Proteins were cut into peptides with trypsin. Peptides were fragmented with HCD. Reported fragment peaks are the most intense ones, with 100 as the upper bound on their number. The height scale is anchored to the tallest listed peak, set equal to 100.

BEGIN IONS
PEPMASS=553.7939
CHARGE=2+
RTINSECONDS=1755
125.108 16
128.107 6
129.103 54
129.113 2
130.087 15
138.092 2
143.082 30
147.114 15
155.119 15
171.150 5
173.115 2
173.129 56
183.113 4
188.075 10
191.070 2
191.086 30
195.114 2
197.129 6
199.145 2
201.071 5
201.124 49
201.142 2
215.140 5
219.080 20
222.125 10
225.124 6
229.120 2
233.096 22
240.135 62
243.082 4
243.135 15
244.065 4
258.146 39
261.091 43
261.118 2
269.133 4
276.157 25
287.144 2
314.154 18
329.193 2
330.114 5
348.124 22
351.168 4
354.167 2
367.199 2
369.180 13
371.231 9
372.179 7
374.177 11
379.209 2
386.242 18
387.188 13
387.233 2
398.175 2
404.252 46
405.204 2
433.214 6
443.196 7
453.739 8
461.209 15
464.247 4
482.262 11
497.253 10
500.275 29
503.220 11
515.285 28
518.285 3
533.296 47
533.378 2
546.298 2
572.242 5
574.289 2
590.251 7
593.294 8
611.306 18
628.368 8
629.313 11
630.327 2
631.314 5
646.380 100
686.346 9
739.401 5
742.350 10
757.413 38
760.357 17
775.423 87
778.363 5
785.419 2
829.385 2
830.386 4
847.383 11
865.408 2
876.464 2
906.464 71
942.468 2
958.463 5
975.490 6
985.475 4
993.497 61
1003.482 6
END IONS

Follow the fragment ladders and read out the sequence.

Precursor record: m/z 553.7939 | charge 2+ | neutral mass 1105.573 Da.

Starting from water plus a proton (19.018), the y series reads from the C-terminus:
y1 147.114: +128.096 = K
y2 276.157: +129.043 = E
y3 404.252: +128.095 = K
y4 533.296: +129.044 = E
y5 646.380: +113.084 = L/I
y6 775.423: +129.043 = E
y7 906.464: +131.041 = M
y8 993.497: +87.033 = S
Difference between MH+ and the last y ion: 113.08 = L/I

b series, reading in from the N-terminus, initial value a proton (1.007):
b2 201.124: +200.117 = possibly L/I + S, or T + V
b4 461.209: +260.085 = possibly E + M
b5 574.289: +113.080 = L/I

LSMEIEKEK is the matched peptide, and its calculated mass is 1105.569 Da. Caveat: nothing in these steps tells L from I.

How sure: very high
Fragment ions:
- y1, 147.114
- y2, 276.157
- y3, 404.252
- y4, 533.296
- y5, 646.380
- y6, 775.423
- y7, 906.464
- y7²⁺, 453.739
- y8, 993.497
- y8²⁺, 497.253
- b2, 201.124
- b4, 461.209
- b5, 574.289
- y1-H2O, 129.103
- y1-NH3, 130.087
- y2-H2O, 258.146
- y3-H2O, 386.242
- y4-H2O, 515.285
- y5-H2O, 628.368
- y6-H2O, 757.413
- y6-H2O²⁺, 379.209
- y8-H2O, 975.490
- b2-H2O, 183.113
- b3-H2O, 314.154
- b4-H2O, 443.196
- b8-H2O, 942.468
- a2, 173.129
- a4, 433.214
- a5, 546.298
- int SM-CO, 191.086
- int SM-H2O, 201.071
- int EI-CO, 215.140
- int SM, 219.080
- int EI-H2O, 225.124
- int ME-CO, 233.096
- int ME-H2O, 243.082
- int EI, 243.135
- int ME, 261.091
- int SME-H2O, 330.114
- int SME, 348.124
- int EIE-H2O, 354.167
- int EKE-H2O, 369.180
- int IEK, 371.231
- int EIE, 372.179
- int MEI, 374.177
- int EKE, 387.188
- int EIEK, 500.275
- int MEIE, 503.220